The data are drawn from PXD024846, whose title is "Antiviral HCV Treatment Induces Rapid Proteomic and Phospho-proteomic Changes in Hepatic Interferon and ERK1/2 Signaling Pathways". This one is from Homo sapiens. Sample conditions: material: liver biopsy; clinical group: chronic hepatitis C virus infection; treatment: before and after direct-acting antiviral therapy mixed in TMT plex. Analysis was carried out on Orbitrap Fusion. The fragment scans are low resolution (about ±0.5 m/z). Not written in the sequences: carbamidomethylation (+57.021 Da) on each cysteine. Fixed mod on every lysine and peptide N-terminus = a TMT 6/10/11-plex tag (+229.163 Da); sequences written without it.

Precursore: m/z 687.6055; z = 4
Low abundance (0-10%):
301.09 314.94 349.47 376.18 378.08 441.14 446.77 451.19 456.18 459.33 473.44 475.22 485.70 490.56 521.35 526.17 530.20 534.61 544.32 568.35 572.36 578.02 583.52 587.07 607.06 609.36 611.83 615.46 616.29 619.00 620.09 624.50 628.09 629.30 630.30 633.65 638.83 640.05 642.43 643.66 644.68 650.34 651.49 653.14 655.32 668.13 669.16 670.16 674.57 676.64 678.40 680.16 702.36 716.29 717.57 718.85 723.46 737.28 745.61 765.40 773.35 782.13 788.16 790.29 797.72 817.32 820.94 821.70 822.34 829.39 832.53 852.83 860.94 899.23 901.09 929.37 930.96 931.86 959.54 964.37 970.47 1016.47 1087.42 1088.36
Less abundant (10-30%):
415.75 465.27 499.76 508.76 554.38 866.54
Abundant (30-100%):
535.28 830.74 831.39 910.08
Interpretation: GGADVSGGVSAPDISLGEGHLS[+79.9663]VK (high)
Calculated monoisotopic mass: 2746.3944 Da
Error: -0.6 ppm
Share of listed intensity explained: 53%
Backbone bonds with an ion: 10 of 23
Protein: Neuroblast differentiation-associated protein AHNAK (AHNAK, Q09666)
Protein positions: 5568-5591
Protein's organism: Homo sapiens
Order not fixed by the main ion series: G1-D4, P12-L16, G17-G19, H20-K24
What each peak is: 415.75: b_8^2, 446.77: y_5^2, 465.27: b_9^2, 508.76: b_10^2, 530.20: b_4, 544.32: y_3-98, 554.38: y_13^3, 568.35: y_8^2, 629.30: b_5, 630.30: b_5 iso1, 716.29: b_6, 773.35: b_7, 782.13: y_13-98^2 or y_12^2, 830.74: y_13^2, 860.94: y_15-98^2, 866.54: y_14^2, 910.08: y_15^2, 929.37: b_9, 1087.42: b_11, 1088.36: b_11 iso1